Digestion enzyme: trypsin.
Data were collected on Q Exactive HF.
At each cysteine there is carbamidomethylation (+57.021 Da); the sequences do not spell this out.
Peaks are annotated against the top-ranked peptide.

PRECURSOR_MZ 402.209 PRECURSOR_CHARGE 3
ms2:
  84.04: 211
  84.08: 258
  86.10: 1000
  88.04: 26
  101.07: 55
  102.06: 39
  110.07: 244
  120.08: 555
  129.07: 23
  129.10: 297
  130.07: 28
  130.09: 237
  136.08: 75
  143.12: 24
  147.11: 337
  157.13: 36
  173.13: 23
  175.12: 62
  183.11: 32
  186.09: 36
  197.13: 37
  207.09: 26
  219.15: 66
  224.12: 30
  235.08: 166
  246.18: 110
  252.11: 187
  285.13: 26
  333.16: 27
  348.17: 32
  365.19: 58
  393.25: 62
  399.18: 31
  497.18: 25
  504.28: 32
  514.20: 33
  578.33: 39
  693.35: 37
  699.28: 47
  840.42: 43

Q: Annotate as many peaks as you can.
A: 147.11 y1 +K; 246.18 y2 +V; 393.25 y3 +F; 197.13 y3²⁺; 578.33 y5 +GQ; 693.35 y6 +D; 840.42 y7 +F; 365.19 b3 +LNH; 129.10 y1-H2O; 130.09 y1-NH3; 504.28 y4-NH3; 348.17 b3-NH3; 186.09 internal GQ; 224.12 internal NH-CO; 252.11 internal NH; 285.13 internal HF; 333.16 internal GQF; 399.18 internal NHF; 514.20 internal NHFD; 84.04 Imm-Q-NH3; 84.08 Imm-K-NH3; 86.10 Imm-L/I; 88.04 Imm-D; 101.07 Imm-Q; 110.07 Imm-H; 120.08 Imm-F

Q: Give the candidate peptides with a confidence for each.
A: LNHFDGQFVK 99%

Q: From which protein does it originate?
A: Protein disulfide-isomerase (LOC100790223, I1LL59), residues 292 to 301 (not unique: other genes encoding it, 1).

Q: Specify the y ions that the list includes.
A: y1, y2, y3, y5, y6 and y7.

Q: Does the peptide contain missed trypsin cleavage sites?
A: Zero.